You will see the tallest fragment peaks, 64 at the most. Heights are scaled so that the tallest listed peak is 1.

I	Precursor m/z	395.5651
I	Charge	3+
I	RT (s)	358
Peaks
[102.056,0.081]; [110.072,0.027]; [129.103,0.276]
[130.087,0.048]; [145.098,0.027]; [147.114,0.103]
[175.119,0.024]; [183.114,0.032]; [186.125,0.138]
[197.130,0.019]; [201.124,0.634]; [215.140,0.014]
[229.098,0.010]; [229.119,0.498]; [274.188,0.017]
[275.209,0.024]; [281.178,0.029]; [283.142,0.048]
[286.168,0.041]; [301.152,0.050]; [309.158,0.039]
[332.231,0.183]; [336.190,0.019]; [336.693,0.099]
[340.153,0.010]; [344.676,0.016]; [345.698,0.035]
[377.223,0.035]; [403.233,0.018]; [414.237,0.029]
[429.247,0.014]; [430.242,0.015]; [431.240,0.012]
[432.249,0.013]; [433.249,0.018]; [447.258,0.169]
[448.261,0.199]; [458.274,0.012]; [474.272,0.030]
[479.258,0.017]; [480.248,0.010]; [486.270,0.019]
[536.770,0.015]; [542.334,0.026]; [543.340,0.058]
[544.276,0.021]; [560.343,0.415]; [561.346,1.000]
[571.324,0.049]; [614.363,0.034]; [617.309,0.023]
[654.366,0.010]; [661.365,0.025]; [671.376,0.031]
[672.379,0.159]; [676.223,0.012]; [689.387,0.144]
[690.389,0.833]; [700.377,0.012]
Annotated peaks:
175.119 → y1
274.188 → y2
403.233 → y3
474.272 → y4
571.324 → y5
286.168 → y5^2
486.270 → b4
614.363 → b5
229.119 → y4-NH3^2
458.274 → a4
102.056 → imm. E
Best candidate: VRTEKPAEVR [90%]
Molecular formula: C50H89N17O16 | Precursor mass error: +5.2 ppm | Bonds covered: 6 of 9 | Source protein: Large ribosomal subunit protein uL16 (rplP, A0A4P6HNT5) | Location: 73-82 | Order not fixed by the main ion series: V1-E4
Likely co-fragmented peptide: VEIDGKK (2+), giving y1 147.114, y2 275.209, y3 332.231, y4 447.258, y5 560.343, y6 689.387

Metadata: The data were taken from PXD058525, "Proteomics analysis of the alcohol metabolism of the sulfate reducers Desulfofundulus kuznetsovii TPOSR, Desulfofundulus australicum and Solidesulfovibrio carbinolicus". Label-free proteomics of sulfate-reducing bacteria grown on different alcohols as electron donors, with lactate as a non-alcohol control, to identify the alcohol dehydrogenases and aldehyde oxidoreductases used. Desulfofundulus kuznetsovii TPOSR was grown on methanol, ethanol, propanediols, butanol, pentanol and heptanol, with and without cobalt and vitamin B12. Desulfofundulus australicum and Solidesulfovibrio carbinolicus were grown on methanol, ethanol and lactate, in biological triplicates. Recorded for this sample: material: cells; genotype: wild type; treatment: electron donor: ethanol; dose: 20 mM; medium: sulfate basal medium with cobalt and vitamin B12; time: mid-exponential phase. Digestion: trypsin. MS instrument: Orbitrap Exploris 480 | fragmentation: HCD.